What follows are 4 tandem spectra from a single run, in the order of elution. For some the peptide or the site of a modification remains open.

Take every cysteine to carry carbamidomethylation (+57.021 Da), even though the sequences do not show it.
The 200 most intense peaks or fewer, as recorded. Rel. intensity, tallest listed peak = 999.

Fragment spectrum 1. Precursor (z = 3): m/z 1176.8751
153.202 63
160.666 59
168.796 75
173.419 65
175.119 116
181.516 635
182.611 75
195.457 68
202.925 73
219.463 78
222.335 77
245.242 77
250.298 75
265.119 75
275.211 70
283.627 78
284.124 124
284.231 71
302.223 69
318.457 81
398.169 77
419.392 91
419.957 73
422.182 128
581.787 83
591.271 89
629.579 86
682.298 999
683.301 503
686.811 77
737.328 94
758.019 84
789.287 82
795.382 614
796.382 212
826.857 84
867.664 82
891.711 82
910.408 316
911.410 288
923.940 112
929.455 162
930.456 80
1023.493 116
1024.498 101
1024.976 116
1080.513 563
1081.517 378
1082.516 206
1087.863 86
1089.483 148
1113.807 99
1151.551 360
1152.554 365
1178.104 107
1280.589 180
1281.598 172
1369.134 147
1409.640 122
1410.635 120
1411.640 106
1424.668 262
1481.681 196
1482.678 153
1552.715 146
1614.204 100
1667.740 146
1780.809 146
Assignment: TPSGDKTIECPADTYILDAAEEAGLDLPYSCR (confidence 0.90)
Peak identities: 682.30 y5+, 795.38 y6+, 1080.51 y9+, 683.30 y5+ 13C, 1081.52 y9+ 13C, 1152.55 y10+ 13C, 1151.55 y10+, 910.41 y7+, 911.41 y7+ 13C, 796.38 y6+ 13C, 1082.52 y9+ 13C2, 1280.59 y11+, 1281.60 y11+ 13C, 929.46 b9+, 1089.48 b10+, 422.18 y3+, 284.12 y4-H2O++, 1409.64 y12+, 1410.64 y12+ 13C, 1023.49 y8+, 1024.98 b19++, 175.12 y1+, 1411.64 y12+ 13C2, 1024.50 y8+ 13C, 737.33 b14++, 930.46 b9+ 13C, 686.81 b13++, 265.12 internal-TY

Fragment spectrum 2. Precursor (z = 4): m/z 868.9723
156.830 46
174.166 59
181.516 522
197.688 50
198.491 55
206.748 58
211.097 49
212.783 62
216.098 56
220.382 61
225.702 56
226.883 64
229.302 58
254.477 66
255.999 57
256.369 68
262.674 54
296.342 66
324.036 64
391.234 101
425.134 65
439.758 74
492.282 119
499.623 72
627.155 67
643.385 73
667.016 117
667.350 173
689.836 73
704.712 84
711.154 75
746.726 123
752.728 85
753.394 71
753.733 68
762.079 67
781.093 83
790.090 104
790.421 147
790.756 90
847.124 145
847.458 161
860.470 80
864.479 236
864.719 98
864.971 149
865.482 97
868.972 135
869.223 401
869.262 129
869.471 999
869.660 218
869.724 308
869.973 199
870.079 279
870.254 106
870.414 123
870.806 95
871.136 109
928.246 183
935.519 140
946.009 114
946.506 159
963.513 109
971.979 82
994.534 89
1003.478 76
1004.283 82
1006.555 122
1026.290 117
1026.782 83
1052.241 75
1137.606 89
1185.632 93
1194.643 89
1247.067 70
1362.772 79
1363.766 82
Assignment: FREIADKVGALLMVDMAHISGLVAAGTLTTPFK (confidence 0.90)
Peak identities: 869.47 p++++ 13C2, 869.22 p++++ 13C, 869.72 p++++ 13C3, 864.48 y8+, 864.97 p-NH3++++ 13C, 790.42 b22+++ 13C, 935.52 y9+, 868.97 p++++, 1006.56 y10+, 492.28 y4+, 790.09 b22+++, 391.23 y3+, 864.72 p-NH3++++, 865.48 y8+ 13C, 790.76 b22+++ 13C2, 994.53 b29+++, 1363.77 y14+ 13C, 860.47 b7+, 1362.77 y14+

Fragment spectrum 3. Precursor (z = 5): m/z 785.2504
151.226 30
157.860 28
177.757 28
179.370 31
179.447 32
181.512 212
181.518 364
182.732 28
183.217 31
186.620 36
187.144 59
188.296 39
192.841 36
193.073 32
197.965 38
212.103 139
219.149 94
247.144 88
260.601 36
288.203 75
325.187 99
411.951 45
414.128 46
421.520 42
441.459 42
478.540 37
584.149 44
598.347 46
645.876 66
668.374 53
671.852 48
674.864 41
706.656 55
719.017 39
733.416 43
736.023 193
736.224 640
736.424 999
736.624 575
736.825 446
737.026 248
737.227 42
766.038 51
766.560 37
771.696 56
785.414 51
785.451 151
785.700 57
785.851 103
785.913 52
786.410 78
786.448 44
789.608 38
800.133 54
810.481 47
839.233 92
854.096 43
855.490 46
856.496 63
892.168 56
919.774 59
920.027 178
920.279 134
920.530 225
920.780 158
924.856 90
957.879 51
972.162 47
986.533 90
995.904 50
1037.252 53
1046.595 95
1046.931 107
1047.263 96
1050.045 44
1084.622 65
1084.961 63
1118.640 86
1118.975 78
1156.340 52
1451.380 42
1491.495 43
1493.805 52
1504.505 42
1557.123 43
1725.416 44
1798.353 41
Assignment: FVPNITIGPLVVEALRPVTDKVLDVHLMIVEPELR (confidence 0.60)
Peak identities: 736.42 y33^5 13C2, 736.22 y33^5 13C, 736.62 y33^5 13C3, 736.02 y33^5, 1046.93 y28+++ 13C, 1047.26 y28+++ 13C2, 1046.60 y28+++, 219.15 a2+, 986.53 y8+, 247.14 b2+, 288.20 y2+, 668.37 y11++, 855.49 y7+

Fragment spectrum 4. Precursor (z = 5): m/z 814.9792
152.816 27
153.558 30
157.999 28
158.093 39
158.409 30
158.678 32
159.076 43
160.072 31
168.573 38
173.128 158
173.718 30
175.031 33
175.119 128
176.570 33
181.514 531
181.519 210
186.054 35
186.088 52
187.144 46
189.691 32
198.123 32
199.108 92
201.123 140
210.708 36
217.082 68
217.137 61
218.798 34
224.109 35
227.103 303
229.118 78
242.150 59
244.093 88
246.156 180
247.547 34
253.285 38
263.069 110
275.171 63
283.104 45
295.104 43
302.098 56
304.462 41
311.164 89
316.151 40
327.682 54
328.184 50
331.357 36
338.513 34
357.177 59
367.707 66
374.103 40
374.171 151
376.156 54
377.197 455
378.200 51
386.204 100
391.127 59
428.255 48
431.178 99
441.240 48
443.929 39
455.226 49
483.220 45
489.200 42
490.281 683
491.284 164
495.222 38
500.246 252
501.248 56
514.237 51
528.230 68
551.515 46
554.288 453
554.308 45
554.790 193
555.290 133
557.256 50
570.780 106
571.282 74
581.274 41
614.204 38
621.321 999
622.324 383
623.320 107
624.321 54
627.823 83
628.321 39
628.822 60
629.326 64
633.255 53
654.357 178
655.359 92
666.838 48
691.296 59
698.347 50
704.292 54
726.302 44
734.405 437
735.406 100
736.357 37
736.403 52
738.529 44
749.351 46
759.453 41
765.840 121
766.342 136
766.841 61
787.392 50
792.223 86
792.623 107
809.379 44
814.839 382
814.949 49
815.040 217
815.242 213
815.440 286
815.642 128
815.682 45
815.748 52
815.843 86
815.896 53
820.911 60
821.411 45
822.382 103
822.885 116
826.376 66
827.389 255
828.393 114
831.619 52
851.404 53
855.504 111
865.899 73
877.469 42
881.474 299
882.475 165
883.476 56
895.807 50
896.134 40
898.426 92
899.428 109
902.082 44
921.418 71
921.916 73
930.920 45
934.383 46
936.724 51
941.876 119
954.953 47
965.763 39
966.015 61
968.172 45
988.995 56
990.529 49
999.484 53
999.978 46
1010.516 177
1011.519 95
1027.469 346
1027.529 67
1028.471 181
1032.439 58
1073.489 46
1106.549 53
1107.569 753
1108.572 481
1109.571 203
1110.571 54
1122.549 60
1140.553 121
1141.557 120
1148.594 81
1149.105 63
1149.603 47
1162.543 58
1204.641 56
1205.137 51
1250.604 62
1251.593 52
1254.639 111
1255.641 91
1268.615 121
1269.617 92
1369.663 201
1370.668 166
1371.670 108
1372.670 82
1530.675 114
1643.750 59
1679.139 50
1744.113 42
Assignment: SLGQNPTEAELQDM(+15.99)ISEVDADGNGTIDFPEFLMLMAR (confidence 0.99)
Peak identities: 621.32 y5+, 1107.57 y9+, 490.28 y4+, 1108.57 y9+ 13C, 377.20 y3+, 554.29 y9++, 734.41 y6+, 622.32 y5+ 13C, 1027.47 b10+, 227.10 internal-PE, 881.47 y7+, 827.39 b8+, 500.25 b5+, 1109.57 y9+ 13C2, 1369.66 y11+, 554.79 y9++ 13C, 1028.47 b10+ 13C, 246.16 y2+, 1010.52 y8+, 1370.67 y11+ 13C, 882.48 y7+ 13C, 491.28 y4+ 13C, 173.13 a2+, 374.17 internal-FPE, 201.12 b2+, 555.29 y9++ 13C2, 175.12 y1+, 1140.55 b11+, 1268.62 b12+, 1141.56 b11+ 13C, 828.39 b8+ 13C, 1530.68 b14+, 1254.64 y10+, 263.07 internal-DM(+15.99), 1371.67 y11+ 13C2, 386.20 b4+, 735.41 y6+ 13C, 431.18 internal-TEAE, 1011.52 y8+ 13C, 898.43 b9+, 1269.62 b12+ 13C, 199.11 internal-PT, 1255.64 y10+ 13C, 311.16 y5++, 244.09 internal-QD, 627.82 y10++, 1372.67 y11+ 13C3, 229.12 internal-EV, 528.23 internal-PTEAE, 217.08 internal-SE, 367.71 y6++, 629.33 y10++ 13C3, 1250.60 b12-H2O+, 628.82 y10++ 13C2, 1122.55 b11-H2O+, 820.91 y14++, 357.18 internal-LQD, 242.15 internal-LQ, 391.13 internal-QDM(+15.99), 1643.75 b15+, 1162.54 y21-NH3++, 302.10 internal-DAD, 501.25 b5+ 13C, 883.48 y7+ 13C2, 1110.57 y9+ 13C3, 376.16 internal-DM(+15.99)I, 999.48 y18++, 736.40 y6+ 13C2, 186.09 internal-GQ, 378.20 y3+ 13C, 698.35 b7+, 441.24 y7++, 954.95 y17-H2O++, 999.98 y18++ 13C, 821.41 y14++ 13C, 483.22 b5-NH3+, 809.38 b8-H2O+, 159.08 internal-GT, 489.20 internal-DFPE, 316.15 internal-SEV, 628.32 y10++ 13C, 158.09 y1-NH3+

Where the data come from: The sample analysed here came from Chlamydomonas reinhardtii. Experimental condition: strain: CC-4422 (dhc1b-3, mt+); genotype: dhc1b-3 temperature-sensitive dynein-2 heavy chain mutant; material: cilia; treatment: 34 °C for 10 hours, in situ DSSO cross-linking; medium: Tris-acetate-phosphate (TAP); extract: DSSO cross-linked peptides, size exclusion chromatography fraction; fraction: SEC B2. Enzyme used for proteolysis: trypsin. Instrument for these spectra: Orbitrap Eclipse.